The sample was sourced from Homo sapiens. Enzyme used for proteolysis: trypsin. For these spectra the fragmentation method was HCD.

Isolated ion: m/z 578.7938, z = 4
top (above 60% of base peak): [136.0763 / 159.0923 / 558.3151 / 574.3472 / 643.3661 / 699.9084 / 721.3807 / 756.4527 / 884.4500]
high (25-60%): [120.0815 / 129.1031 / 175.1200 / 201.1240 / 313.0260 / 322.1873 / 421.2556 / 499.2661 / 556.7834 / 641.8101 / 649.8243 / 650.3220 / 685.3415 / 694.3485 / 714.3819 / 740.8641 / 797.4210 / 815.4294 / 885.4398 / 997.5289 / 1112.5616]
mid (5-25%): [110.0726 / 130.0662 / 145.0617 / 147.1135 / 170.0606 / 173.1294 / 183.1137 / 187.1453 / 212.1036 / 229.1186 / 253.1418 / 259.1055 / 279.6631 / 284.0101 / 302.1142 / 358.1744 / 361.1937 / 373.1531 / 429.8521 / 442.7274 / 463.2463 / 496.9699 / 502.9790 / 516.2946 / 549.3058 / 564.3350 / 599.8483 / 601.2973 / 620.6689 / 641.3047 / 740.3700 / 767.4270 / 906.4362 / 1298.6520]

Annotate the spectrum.
mz,ion
175.1200,y1 +R
322.1873,y2 +F
421.2556,y3 +V
558.3151,y4 +H
279.6631,y4^2
721.3807,y5 +Y
361.1937,y5^2
884.4500,y6 +Y
442.7274,y6^2
997.5289,y7 +L
499.2661,y7^2
1112.5616,y8 +D
556.7834,y8^2
1298.6520,y9 +W
649.8243,y9^2
685.3415,y10^2 +A
145.0617,b2 +SG
259.1055,b3 +N
358.1744,b4 +V
601.2973,b6 +KD
714.3819,b7 +L
815.4294,b8 +T
641.3047,y9-NH3^2
740.3700,y11-H2O^2
740.8641,y11-NH3^2
797.4210,b8-H2O
463.2463,b9-H2O^2
201.1240,internal DL-CO
229.1186,internal DL
302.1142,internal WD
373.1531,internal AWD
110.0726,H immonium
120.0815,F immonium
136.0763,Y immonium
159.0923,W immonium
641.8101,y9-NH3^2 M+1
650.3220,y9^2 M+1

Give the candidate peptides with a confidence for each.
1) SGNVKDLTQAWDLYYHVFR [99%]